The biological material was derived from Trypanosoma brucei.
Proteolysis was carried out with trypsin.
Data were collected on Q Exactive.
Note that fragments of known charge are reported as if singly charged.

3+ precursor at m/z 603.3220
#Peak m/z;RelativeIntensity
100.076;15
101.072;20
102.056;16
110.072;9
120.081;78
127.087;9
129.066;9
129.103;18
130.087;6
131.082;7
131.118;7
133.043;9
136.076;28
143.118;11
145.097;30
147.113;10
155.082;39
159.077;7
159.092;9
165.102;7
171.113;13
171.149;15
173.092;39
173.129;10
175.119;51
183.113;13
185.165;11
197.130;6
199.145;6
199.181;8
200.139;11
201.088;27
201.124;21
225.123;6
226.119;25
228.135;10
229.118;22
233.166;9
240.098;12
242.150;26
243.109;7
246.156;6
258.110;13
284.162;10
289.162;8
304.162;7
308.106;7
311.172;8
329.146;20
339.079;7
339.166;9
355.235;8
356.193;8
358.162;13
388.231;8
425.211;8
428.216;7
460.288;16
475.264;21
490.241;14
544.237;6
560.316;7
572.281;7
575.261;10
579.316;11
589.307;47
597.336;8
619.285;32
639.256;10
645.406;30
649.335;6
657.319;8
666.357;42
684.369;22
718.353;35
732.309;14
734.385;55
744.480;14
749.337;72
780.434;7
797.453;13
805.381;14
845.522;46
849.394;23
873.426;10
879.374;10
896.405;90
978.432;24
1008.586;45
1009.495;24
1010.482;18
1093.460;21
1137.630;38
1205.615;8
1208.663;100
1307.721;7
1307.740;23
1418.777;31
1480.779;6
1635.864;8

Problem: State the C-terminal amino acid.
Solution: The residue is arginine (R).

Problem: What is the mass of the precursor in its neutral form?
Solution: It is 1806.944 Da, since (m/z − 1.00728) × 3 gives that value.

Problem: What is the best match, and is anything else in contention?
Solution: ATAEQVAEYTVK[Carbamidomethyl]TLAR
Posterior probability: 90%

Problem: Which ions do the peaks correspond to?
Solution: 101.07 immonium Q; 102.06 immonium E; 136.08 immonium Y; 145.10 a2; 155.08 b2-H2O; 173.09 b2; 175.12 y1; 226.12 b3-H2O; 246.16 y2; 329.15 int. AEQ; 428.22 int. AEQV; 460.29 y4; 560.32 y9-H2O²⁺; 645.41 y5; 744.48 y6; 845.52 y7; 1008.59 y8; 1137.63 y9; 1208.66 y10; 1307.74 y11; 1418.78 y12-NH3; 1635.86 y14

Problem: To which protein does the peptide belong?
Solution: Fructose-bisphosphate aldolase (Tb10.70.1370, Q38B42), residues 254 to 269.